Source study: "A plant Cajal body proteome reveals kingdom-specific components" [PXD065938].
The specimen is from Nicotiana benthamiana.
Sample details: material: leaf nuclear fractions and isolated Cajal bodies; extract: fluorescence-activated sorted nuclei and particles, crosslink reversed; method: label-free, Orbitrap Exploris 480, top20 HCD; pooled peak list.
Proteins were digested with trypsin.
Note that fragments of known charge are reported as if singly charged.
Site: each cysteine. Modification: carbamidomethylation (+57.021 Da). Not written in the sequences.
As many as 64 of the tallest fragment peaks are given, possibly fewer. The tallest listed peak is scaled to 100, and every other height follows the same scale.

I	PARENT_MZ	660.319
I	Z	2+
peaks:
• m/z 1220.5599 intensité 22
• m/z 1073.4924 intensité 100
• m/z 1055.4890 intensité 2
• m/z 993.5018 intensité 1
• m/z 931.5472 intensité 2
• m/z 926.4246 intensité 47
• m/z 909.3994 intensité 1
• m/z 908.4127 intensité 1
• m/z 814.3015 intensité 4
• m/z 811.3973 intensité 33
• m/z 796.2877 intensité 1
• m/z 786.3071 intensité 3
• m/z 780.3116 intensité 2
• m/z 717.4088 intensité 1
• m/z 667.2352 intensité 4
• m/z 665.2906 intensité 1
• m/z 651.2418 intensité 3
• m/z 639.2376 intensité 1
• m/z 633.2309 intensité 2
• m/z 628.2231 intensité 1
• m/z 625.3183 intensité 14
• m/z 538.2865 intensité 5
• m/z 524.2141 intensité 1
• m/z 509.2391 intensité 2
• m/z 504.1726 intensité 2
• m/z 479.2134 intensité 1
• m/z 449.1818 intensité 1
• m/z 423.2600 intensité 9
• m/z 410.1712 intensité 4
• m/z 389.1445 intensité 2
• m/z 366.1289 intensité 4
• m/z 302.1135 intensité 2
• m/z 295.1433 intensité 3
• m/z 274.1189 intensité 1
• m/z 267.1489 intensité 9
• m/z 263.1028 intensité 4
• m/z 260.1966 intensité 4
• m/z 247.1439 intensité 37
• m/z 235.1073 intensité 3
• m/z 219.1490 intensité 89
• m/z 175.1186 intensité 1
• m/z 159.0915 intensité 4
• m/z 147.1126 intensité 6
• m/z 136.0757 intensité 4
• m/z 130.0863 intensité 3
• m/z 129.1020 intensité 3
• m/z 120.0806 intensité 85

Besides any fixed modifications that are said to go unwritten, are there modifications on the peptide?
Negative.

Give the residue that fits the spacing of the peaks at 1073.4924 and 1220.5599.
Observed difference: 147.0675. Matching residue: phenylalanine (F). Residue mass: 147.0684.

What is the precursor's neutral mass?
Taking the proton mass 1.00728 off the m/z and then multiplying by 2 gives 1318.623 Da.

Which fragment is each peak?
147.1126	y1+
260.1966	y2+
423.2600	y3+
538.2865	y4+
625.3183	y5+
811.3973	y6+
926.4246	y7+
1073.4924	y8+
1220.5599	y9+
247.1439	b2+
509.2391	b4+
129.1020	y1-H2O+
130.0863	y1-NH3+
908.4127	y7-H2O+
909.3994	y7-NH3+
1055.4890	y8-H2O+
219.1490	a2+
235.1073	internal FD-CO
263.1028	internal FD
267.1489	internal FF-CO
274.1189	internal WS
295.1433	internal FF
302.1135	internal DW
366.1289	internal SDY
389.1445	internal DWS
410.1712	internal FFD
449.1818	internal FDW
479.2134	internal SDYL
504.1726	internal DWSD
120.0806	imm. F
136.0757	imm. Y
159.0915	imm. W

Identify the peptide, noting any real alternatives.
VFFDWSDYLK
Reliability: confident, 99%

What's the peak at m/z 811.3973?
The signal at m/z 811.3973 corresponds to y6+, namely the last 6 residues (WSDYLK), charge 1+.

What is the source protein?
alanine--glyoxylate transaminase (LOC104225772, A0A1U7WMP7, Nicotiana sylvestris), residues 230 to 239 (not unique: other genes encoding it, 1).